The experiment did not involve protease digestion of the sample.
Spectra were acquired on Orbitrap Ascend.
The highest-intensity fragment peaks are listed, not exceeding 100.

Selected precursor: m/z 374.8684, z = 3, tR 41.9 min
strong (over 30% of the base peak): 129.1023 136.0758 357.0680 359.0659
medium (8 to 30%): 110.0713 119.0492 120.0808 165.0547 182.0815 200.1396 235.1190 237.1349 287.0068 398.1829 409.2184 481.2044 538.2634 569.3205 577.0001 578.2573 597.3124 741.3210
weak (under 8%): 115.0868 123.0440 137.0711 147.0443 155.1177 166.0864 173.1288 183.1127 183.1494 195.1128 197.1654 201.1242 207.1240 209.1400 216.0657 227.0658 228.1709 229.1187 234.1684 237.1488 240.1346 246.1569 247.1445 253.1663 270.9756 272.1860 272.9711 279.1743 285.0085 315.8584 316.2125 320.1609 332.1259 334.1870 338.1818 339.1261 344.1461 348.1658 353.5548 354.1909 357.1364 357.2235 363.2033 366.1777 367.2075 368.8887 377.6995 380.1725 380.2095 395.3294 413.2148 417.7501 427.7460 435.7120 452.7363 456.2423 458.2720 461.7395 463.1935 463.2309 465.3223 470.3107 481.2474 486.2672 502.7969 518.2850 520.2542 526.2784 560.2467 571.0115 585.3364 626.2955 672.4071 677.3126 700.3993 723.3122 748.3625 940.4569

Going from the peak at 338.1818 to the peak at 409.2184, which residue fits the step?
Gap: 71.0366 | Match: alanine (A) | Residue mass: 71.0371

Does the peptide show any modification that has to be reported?
No.

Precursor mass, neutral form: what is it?
Subtract 1.00728 from the m/z and multiply the result by 3: 1121.583 Da.

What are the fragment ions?
136.08 Y immonium, 173.13 a2, 182.08 y1, 183.11 b2-H2O, 201.12 b2, 338.18 y2, 357.22 b3, 409.22 y3, 452.74 y7-H2O^2+, 458.27 a4, 461.74 y7^2+, 486.27 b4, 518.29 y8^2+, 520.25 y4-H2O, 538.26 y4, 585.34 b5, 748.36 y6-H2O

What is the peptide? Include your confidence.
SLREVEARY (very strong, 99%)